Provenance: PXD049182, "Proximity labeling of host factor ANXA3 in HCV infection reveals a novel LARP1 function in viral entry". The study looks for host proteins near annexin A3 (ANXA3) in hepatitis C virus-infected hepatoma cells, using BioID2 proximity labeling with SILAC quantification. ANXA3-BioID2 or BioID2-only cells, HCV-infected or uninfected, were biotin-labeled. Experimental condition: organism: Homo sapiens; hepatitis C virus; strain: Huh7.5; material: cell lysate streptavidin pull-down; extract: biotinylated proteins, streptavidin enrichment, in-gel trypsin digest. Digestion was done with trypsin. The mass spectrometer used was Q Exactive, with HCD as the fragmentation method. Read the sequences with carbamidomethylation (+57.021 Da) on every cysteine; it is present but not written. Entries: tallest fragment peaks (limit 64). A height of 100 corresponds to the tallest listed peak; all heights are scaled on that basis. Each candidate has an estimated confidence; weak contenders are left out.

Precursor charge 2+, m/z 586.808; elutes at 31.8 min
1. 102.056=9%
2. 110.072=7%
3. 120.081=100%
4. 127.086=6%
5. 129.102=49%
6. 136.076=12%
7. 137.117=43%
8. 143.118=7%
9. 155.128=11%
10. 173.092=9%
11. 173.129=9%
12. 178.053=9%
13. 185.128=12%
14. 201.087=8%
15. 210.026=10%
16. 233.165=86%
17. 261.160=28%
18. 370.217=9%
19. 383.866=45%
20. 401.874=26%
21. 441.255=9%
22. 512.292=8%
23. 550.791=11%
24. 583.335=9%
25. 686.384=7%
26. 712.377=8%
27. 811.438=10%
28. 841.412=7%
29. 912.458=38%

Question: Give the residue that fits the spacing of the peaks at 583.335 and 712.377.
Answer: The spacing comes out at 129.042. That corresponds to glutamate (E), residue mass 129.043.

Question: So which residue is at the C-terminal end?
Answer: K (lysine).

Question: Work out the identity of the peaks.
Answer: 102.056 = imm(E), 120.081 = imm(F), 137.117 = y1-H2O, 155.128 = y1, 173.092 = internal AE-CO, 185.128 = internal IA, 201.087 = internal AE, 233.165 = a2, 261.160 = b2, 370.217 = y4, 441.255 = y5, 512.292 = y6, 583.335 = y7, 712.377 = y8, 841.412 = y9, 912.458 = y10

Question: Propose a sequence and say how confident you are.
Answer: FIAEEAAASGAK[Label:13C(6)15N(2)] (prob. 0.99)

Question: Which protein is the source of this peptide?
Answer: Inositol monophosphatase 2 (IMPA2, O14732, Homo sapiens), residues 78 to 89.